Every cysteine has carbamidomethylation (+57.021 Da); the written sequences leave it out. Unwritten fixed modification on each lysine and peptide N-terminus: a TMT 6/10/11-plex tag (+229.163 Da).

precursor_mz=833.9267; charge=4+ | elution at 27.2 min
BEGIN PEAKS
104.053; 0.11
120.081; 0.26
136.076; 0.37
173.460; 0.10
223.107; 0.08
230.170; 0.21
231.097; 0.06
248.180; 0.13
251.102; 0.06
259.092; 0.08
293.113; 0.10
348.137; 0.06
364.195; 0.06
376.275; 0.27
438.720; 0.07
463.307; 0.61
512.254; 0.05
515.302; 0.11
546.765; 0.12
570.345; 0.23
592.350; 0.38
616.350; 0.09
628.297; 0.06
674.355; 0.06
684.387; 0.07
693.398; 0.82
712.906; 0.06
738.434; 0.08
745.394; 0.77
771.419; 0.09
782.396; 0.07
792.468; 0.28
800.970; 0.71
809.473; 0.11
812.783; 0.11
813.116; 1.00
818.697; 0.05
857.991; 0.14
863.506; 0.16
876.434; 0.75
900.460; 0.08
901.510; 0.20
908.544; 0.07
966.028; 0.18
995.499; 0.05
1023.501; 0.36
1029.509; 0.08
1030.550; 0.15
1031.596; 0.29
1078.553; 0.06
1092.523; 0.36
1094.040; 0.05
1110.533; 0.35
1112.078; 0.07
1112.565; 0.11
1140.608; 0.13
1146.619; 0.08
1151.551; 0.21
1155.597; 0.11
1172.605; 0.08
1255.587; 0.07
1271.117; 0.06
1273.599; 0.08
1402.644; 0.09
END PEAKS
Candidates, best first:
- GEVTEMFSYEESNPKDPAAVTESK 99%
PTMs: only the fixed ones | Formula: C137[13C]12H233N30[15N]3O50S | Calculated monoisotopic mass: 3331.6738 Da | Error: +1.2 ppm | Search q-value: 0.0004 | Residues whose order the peaks leave open: G1-V3, P14-K15, P17-A18
Matched peaks: immonium M (104.053), immonium F (120.081), immonium Y (136.076), SY-CO internal (223.107), whole tag (230.170), TE internal (231.097), SY internal (251.102), EE internal (259.092), YE internal (293.113), y1+ (376.275), y2+ (463.307), b3+ (515.302), PKD internal (570.345), y3+ (592.350), b4+ (616.350), NPKD internal (684.387), y4+ (693.398), PKDPA internal (738.434), b5+ (745.394), y5+ (792.468), y11++ (800.970), PKDPAA internal (809.473), y12++ (857.991), y6+ (863.506), b6+ (876.434), y13++ (901.510), y14++ (966.028), b7+ (1023.501), y15++ (1030.550), y8+ (1031.596), b8-H2O+ (1092.523), b15++ (1094.040), b8+ (1110.533), y16++ (1112.078), y9+ (1146.619), b16++ (1151.551), y17++ (1155.597), b9-H2O+ (1255.587), b19++ (1271.117), b9+ (1273.599), b10+ (1402.644)

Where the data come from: Source species: Homo sapiens. Sample conditions: material: sperm from semen; clinical group: normal. The protease used was trypsin. Note that the data were acquired on Orbitrap Fusion with HCD fragmentation.